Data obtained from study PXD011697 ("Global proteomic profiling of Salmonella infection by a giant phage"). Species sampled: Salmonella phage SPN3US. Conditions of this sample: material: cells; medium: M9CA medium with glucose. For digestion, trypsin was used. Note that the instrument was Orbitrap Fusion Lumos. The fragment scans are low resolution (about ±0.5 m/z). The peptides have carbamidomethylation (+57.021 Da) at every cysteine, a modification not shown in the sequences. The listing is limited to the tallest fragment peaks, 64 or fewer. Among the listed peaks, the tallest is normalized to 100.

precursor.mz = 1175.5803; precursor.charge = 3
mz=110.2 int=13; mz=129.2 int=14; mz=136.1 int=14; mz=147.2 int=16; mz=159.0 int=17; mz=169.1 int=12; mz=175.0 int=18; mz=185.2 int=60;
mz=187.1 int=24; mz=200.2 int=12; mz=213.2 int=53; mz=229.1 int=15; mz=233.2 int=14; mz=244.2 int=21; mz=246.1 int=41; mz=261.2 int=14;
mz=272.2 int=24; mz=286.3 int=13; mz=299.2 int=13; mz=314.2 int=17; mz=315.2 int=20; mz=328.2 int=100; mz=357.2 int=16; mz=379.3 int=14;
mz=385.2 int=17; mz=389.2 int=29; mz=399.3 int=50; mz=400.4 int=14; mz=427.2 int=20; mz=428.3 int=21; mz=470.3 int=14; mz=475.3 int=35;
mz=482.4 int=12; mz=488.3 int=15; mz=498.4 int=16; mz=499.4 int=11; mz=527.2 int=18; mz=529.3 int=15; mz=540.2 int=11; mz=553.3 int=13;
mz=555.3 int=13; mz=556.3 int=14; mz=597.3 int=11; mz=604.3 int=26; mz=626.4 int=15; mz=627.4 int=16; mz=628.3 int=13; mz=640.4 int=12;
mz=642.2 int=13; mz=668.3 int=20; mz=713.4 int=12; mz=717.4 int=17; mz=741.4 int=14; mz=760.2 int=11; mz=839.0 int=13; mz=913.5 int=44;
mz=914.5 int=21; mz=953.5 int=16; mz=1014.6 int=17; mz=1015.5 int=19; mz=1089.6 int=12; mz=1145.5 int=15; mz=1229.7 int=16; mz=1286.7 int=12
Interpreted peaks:
- 110.2: immonium H
- 147.2: y1
- 185.2: a2
- 213.2: b2
- 229.1: y2-NH3
- 246.1: y2
- 328.2: b3
- 399.3: a4
- 427.2: b4
- 470.3: a5
- 475.3: y5
- 498.4: b5
- 604.3: y6
- 626.4: b6
- 713.4: a7
- 717.4: y7
- 741.4: b7
- 839.0: y16-H2O^2
- 913.5: y9
- 914.5: y9 isotope
- 953.5: b9
- 1014.6: y10
- 1145.5: y11
- 1286.7: y24^2
Peptide: LVDVAQDLVVTEDDCGTHEGILMTPVIEGGDVK, fairly high
Modified residues: only the fixed ones; Formula: C150H246N38O55S2; Monoisotopic mass: 3523.7062 Da; Precursor error: +3.6 ppm; Backbone bonds with an ion: 15 of 32; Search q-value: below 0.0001; Observed mass: 3523.719 Da